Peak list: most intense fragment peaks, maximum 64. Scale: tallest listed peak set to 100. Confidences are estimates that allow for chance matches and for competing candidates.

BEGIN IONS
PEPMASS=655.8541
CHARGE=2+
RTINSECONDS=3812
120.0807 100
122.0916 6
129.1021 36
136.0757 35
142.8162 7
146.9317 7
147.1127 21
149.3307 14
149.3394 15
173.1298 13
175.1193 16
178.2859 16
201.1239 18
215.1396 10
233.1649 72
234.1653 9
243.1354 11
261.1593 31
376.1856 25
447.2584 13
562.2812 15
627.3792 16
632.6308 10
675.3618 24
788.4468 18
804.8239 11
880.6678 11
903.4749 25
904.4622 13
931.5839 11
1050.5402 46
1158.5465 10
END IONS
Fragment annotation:
  147.1127 y1 +K
  447.2584 y4 +TQA
  562.2812 y5 +D
  675.3618 y6 +L
  788.4468 y7 +L
  903.4749 y8 +D
  1050.5402 y9 +F
  261.1593 b2 +FL
  129.1021 y1-18
  201.1239 y2-17
  233.1649 a2
  376.1856 LFD internal
  120.0807 F immonium
Putative peptide: FLFDLLDTQAK
Estimated confidence: 90%
Next best: none
Mods: none
Cleavages seen: 7 of 10
Observed mass: 1309.694 Da

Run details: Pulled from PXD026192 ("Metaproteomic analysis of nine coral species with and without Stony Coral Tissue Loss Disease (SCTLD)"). Coral skeleton with tissue was lysed in 5% SDS by brushing and tip sonication, then reduced (DTT), alkylated (CAA) and trypsin-digested on micro S-traps; label-free bottom-up LC-MS/MS on an Orbitrap Fusion Lumos. Experimental condition: organism: Pseudodiploria strigosa; material: coral nubbin (tissue with skeleton). Proteolysis was carried out with trypsin. What were the spectra measured on? Orbitrap Fusion Lumos.